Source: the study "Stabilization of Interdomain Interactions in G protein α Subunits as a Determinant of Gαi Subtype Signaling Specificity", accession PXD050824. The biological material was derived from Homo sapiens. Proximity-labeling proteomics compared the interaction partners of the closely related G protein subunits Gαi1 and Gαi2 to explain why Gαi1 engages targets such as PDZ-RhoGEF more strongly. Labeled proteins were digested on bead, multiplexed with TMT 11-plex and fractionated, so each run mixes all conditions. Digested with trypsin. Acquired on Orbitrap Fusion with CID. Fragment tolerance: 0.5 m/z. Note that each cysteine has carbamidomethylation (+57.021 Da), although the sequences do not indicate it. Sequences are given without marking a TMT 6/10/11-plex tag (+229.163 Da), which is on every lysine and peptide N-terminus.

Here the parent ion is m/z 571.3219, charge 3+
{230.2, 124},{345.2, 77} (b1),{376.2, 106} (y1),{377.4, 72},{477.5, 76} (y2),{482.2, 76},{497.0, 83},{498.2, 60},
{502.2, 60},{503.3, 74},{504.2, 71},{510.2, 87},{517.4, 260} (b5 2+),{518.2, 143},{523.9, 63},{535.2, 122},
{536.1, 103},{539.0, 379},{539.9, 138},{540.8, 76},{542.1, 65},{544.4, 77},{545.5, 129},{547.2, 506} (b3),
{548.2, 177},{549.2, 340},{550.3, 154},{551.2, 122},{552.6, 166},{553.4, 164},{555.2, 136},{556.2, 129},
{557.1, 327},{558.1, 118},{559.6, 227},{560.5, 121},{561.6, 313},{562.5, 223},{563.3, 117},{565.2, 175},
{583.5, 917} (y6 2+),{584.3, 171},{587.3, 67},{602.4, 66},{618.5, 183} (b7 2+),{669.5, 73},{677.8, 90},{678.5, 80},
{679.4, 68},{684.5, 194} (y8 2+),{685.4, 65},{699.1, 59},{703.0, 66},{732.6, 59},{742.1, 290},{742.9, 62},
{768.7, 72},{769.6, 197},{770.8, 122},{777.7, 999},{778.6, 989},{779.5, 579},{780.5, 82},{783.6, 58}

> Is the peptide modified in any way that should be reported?
No reportable modification.

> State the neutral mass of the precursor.
Evaluating 3 × (m/z − 1.00728) gives 1710.944 Da.

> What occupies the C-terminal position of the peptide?
K (lysine).

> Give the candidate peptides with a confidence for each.
DSDKEMATK (fairly confident)